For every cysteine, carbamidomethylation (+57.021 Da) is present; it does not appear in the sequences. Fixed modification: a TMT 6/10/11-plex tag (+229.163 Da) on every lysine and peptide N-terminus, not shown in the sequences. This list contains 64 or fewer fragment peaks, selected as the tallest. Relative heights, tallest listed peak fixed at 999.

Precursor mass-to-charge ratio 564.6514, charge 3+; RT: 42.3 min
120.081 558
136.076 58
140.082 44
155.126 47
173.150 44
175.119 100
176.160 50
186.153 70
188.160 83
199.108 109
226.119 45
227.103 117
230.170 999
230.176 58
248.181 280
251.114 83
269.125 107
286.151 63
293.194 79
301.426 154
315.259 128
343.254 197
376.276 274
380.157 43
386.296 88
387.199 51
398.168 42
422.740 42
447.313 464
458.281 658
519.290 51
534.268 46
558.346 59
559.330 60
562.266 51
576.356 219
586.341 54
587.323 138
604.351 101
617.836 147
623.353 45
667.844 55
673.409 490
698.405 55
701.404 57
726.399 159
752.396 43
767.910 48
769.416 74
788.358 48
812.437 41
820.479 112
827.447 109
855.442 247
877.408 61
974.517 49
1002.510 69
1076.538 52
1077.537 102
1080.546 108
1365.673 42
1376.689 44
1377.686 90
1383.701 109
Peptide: LDEREFPEAK
Confidence: 0.99
Chemical formula: C70[13C]8H124N16[15N]2O23
Precursor error: +1.6 ppm
Matched intensity: 63%
Bonds covered: 8 of 9
Source protein: Glutamate receptor 3 (Gria3, Q9Z2W9)
Position in protein: 284-293
Measured neutral mass: 1690.932 Da
Ion assignments: 230.17: tag ion, 458.28: b2, 120.08: immonium F, 673.41: y4, 447.31: y2, 376.28: y1, 855.44: b5-NH3, 576.36: y3, 343.25: b1, 726.40: b4-NH3, 617.84: y8++, 587.32: b3, 315.26: a1, 227.10: int(PE), 820.48: y5, 199.11: int(PE-CO), 1002.51: b6-NH3, 286.15: int(ER), 559.33: a3, 558.35: y3-H2O

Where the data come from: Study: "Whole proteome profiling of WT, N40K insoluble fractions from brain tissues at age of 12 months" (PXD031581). Sample organism: Mus musculus. Experimental condition: run type: fraction series; material: hippocampus; time: 12 months of age; extract: RIPA-insoluble fraction (8 M urea, 2% SDS); tmt mix: wild type and N40K transgenic; fraction: 32. Proteins were subjected to digestion with trypsin. The spectra come from Q Exactive HF, and fragmentation was by HCD.